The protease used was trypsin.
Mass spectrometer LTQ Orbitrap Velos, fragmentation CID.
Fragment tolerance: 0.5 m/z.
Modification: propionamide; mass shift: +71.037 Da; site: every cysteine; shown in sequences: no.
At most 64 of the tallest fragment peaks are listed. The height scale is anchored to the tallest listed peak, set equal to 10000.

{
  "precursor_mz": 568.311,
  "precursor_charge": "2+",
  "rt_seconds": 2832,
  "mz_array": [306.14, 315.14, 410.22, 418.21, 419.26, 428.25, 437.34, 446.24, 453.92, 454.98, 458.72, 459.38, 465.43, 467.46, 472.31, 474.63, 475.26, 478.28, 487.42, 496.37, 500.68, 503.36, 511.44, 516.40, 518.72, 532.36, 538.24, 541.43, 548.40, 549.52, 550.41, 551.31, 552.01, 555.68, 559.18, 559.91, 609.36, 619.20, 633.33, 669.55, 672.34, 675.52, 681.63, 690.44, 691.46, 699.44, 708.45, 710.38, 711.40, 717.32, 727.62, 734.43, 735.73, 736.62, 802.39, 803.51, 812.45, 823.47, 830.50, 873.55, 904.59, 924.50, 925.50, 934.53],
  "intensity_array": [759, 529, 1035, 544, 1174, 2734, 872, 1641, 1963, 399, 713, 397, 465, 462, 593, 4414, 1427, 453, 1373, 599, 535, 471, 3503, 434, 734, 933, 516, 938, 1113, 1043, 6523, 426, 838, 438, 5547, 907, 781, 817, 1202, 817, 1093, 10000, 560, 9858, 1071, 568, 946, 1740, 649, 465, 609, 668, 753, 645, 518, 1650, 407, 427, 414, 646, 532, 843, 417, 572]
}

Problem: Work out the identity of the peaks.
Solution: y2 (306.14), b4-H2O (315.14), a5 (418.21), y3 (419.26), b5-H2O (428.25), b5 (446.24), a6 (475.26), y9-H2O++ (487.42), b6 (503.36), y4 (532.36), prec-H2O++ (559.18), y5 (633.33), y6 (690.44), y6 iso1 (691.46), b8-H2O (699.44), b8 (717.32), y7 (803.51), b9-H2O (812.45), b9 (830.50), y8 (904.59)

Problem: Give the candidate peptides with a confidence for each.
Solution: SGSTIGTLLMR
Chance of being right: 99%

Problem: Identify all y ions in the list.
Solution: y2, y3, y4, y5, y6, y7 and y8.

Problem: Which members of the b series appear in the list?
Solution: b5, b6, b8 and b9.

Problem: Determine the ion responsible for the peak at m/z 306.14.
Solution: At m/z 306.14: y2, corresponding to the last 2 residues (MR), charge 1+.